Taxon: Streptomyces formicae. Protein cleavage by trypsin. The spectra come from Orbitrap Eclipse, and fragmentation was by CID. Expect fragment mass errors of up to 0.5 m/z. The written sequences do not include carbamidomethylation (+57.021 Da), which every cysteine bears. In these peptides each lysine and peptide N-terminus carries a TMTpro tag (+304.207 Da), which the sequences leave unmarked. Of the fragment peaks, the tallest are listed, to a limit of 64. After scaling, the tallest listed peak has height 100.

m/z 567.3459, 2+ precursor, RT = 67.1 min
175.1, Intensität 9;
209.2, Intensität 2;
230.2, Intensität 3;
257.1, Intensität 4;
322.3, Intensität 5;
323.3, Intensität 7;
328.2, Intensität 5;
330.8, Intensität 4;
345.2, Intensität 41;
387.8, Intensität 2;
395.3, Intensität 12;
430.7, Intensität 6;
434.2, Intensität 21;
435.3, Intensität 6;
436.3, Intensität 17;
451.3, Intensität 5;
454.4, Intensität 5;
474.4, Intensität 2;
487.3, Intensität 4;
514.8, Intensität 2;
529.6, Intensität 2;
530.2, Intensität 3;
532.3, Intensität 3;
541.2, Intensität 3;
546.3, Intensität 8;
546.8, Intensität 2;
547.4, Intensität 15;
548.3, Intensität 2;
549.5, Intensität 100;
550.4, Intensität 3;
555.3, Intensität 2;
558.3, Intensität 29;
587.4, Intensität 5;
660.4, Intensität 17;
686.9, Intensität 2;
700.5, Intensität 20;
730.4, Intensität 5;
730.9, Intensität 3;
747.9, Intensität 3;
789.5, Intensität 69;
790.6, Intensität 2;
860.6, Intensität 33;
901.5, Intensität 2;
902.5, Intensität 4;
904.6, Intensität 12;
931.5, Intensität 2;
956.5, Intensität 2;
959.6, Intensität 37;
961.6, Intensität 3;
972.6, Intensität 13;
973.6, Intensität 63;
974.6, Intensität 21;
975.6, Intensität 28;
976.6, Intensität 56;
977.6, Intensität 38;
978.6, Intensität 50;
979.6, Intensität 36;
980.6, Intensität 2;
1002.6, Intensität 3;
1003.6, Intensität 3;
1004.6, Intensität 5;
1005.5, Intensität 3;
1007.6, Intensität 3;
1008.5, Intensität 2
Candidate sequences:
  EILEAVR | 0.80
  ELLEAVR | 0.15
Mass alone cannot separate the I and L versions.
Peak labels for the first candidate: 175.1 -> y1, 345.2 -> y3, 474.4 -> y4, 587.4 -> y5, 700.5 -> y6, 434.2 -> b1, 547.4 -> b2, 660.4 -> b3, 789.5 -> b4, 860.6 -> b5, 959.6 -> b6, 257.1 -> y2-NH3, 328.2 -> y3-NH3, 558.3 -> precursor-H2O^2, 435.3 -> b1 M+1, 548.3 -> b2 M+1, 790.6 -> b4 M+1